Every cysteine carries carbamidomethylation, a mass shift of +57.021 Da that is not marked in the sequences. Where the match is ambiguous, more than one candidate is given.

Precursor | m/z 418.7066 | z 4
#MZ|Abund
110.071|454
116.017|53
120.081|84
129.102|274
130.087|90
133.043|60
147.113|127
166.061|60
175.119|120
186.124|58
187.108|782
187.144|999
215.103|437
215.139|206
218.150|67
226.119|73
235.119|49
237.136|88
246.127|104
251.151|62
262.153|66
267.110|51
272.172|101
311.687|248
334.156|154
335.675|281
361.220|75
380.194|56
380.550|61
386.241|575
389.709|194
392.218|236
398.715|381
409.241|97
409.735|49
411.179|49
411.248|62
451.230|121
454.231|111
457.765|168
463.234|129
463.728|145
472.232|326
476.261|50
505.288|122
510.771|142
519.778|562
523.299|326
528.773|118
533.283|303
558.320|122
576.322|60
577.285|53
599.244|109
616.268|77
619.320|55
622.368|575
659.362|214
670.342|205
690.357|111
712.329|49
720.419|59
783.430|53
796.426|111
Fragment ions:
- y1+, 175.119
- y2+, 272.172
- y4+, 533.283
- y5+, 670.342
- y5++, 335.675
- y6+, 783.430
- y6++, 392.218
- y7++, 472.232
- y8++, 528.773
- b2+, 186.124
- b6+, 616.268
- y9-NH3++, 577.285
- b6-NH3+, 599.244
- b7-NH3+, 712.329
- int(CLH), 411.179
- imm(H), 110.071
- imm(F), 120.081
- imm(C(cam)), 133.043
Proposed sequence: GKDSNNLCLHFNPR (prob. 99%)
Chemical formula: C70H110N24O22S
Intensity explained: 24%
Organism: Mus musculus
Observed mass: 1670.797 Da

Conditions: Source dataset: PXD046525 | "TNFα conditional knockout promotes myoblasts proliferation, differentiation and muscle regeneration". The biological material was derived from Mus musculus. The study asks how loss of TNFα in muscle affects myoblast differentiation and which proteins in the TNFα pathway change. Primary myoblasts from floxed control and TNFα conditional knockout mice were differentiated for 2 days, and their nuclear and cytoplasmic proteins were profiled separately. Experimental condition: material: primary myoblasts; genotype: floxed control (Tnf flox); time: 2 days differentiation; extract: cytoplasmic protein fraction. Protein cleavage by trypsin. The mass spectrometer used was Orbitrap Exploris 480, with HCD as the fragmentation method.